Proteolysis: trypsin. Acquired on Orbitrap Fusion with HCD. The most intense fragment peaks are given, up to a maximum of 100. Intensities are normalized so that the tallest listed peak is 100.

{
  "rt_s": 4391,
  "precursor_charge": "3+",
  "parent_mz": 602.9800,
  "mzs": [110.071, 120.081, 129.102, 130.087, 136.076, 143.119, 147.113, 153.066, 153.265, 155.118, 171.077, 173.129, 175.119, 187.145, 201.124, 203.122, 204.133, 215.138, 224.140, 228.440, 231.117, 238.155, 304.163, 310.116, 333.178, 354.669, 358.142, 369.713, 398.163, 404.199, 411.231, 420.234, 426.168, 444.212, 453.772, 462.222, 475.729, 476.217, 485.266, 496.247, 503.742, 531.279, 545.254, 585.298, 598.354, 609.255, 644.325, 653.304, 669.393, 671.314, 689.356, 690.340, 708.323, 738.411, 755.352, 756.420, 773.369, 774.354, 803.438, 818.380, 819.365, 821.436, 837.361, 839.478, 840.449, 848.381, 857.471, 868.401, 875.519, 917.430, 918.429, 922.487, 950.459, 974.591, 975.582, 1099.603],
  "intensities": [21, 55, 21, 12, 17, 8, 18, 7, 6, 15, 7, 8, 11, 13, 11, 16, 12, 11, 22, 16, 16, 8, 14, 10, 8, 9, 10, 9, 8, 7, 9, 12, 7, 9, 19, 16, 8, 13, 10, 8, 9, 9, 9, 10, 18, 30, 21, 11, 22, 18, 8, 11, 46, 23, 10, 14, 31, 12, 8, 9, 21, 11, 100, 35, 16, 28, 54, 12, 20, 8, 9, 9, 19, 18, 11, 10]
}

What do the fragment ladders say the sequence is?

Precursor m/z 602.9800 at 3+ works out to 1805.918 Da neutral mass.

y series, reading in from the C-terminus, initial value water plus a proton (19.018):
y1 147.113: +128.095 = K
y2 204.133: +57.020 = G
y3 333.178: +129.045 = E
y4 462.222: +129.044 = E
y5 609.255: +147.033 = M(+15.99)
y6 708.323: +99.068 = V
y7 837.361: +129.038 = E
y8 950.459: +113.098 = L/I
Mass difference, last y ion to MH+: 856.47 = an unresolved gap

b series, read from the N-terminus, beginning at a proton (1.007):
b(n) 485.266: +484.259 = an unresolved gap
b(n) 598.354: +113.088 = L/I
b(n) 669.393: +71.039 = A
b(n) 756.420: +87.027 = S
b(n) 857.471: +101.051 = T
b(n) 1099.603: +242.132 = possibly E + L/I, or K + N

That gives <gap 484.259>LASTLEVM(+15.99)EEGK; these steps do not settle the rest. L stands for leucine or isoleucine, which have the same mass.

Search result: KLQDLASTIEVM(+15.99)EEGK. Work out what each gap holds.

KLQD weighs 484.265, for the gap of 484.259.
Calculated mass 1805.908 Da; observed 1805.918 Da.

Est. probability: 90%
Explained peaks: 837.361 y7, 857.471 b8, 708.323 y6, 839.478 b8-H2O, 773.369 y7-CH4SO, 609.255 y5, 738.411 b7-H2O, 669.393 b6, 644.325 y6-CH4SO, 819.365 y7-H2O, 129.102 y1-H2O, 950.459 y8, 598.354 b5, 147.113 y1, 840.449 b8-NH3, 462.222 y4, 756.420 b7, 187.145 internal TI-CO, 420.234 b8-H2O^2, 774.354 y14-H2O^2, 130.087 y1-NH3, 204.133 y2, 215.138 internal TI, 653.304 y12-NH3^2, 485.266 b4, 1099.603 b10, 545.254 y5-CH4SO, 444.212 y4-H2O, 354.669 y6^2, 369.713 b7-H2O^2, 475.729 y8^2, 333.178 y3